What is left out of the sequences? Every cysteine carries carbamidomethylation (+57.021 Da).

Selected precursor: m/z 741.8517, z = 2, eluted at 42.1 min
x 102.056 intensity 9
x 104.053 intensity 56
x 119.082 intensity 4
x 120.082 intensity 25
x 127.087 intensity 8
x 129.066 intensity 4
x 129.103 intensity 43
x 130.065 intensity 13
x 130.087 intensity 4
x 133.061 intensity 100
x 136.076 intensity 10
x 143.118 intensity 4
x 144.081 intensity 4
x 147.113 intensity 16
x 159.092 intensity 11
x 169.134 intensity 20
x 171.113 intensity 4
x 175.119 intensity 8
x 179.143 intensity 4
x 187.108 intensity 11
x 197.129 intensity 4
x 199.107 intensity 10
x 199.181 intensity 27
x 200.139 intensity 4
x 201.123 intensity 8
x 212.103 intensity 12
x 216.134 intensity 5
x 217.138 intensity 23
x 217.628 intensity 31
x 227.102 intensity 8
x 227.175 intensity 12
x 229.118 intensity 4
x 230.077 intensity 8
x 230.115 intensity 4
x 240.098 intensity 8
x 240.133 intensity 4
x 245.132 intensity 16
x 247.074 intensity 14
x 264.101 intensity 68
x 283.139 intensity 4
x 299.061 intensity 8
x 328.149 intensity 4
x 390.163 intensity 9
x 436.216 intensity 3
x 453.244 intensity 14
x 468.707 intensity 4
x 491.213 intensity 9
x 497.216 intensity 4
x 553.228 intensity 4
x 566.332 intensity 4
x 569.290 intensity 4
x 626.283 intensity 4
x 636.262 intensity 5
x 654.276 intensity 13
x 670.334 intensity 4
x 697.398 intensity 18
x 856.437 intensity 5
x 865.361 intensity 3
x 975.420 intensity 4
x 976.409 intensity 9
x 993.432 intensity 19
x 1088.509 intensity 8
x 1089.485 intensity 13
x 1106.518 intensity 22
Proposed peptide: TPEYYPNAGLIMN (confidence 99%)
Calculated mass: 1481.6861 Da
Matched intensity: 63%
Cleavages seen: 9 of 12
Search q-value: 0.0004
From protein: Apolipoprotein(a) (LPA, P08519)
Peak assignments:
| m/z | ion |
|---|---|
| 102.056 | Imm-E |
| 104.053 | Imm-M |
| 129.066 | internal AG |
| 133.061 | y1 |
| 136.076 | Imm-Y |
| 171.113 | a2 |
| 199.107 | b2 |
| 199.181 | internal LI-CO |
| 212.103 | internal PN |
| 217.138 | internal IM-CO |
| 227.102 | internal PE |
| 227.175 | internal LI |
| 245.132 | internal IM |
| 247.074 | y2-NH3 |
| 264.101 | y2 |
| 283.139 | internal PNA |
| 328.149 | b3 |
| 390.163 | internal PEY |
| 453.244 | internal PNAGL |
| 491.213 | b4 |
| 553.228 | internal PEYY |
| 566.332 | internal PNAGLI |
| 626.283 | a5 |
| 636.262 | b5-H2O |
| 654.276 | b5 |
| 865.361 | b7 |
| 975.420 | b9-H2O |
| 976.409 | b9-NH3 |
| 993.432 | b9 |
| 1088.509 | b10-H2O |
| 1089.485 | b10-NH3 |
| 1106.518 | b10 |

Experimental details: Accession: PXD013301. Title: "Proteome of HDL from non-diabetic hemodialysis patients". The biological material was derived from Homo sapiens. Experimental condition: material: HDL from plasma; clinical group: hemodialysis, non-diabetic. Digest: trypsin. What were the spectra measured on? Q Exactive.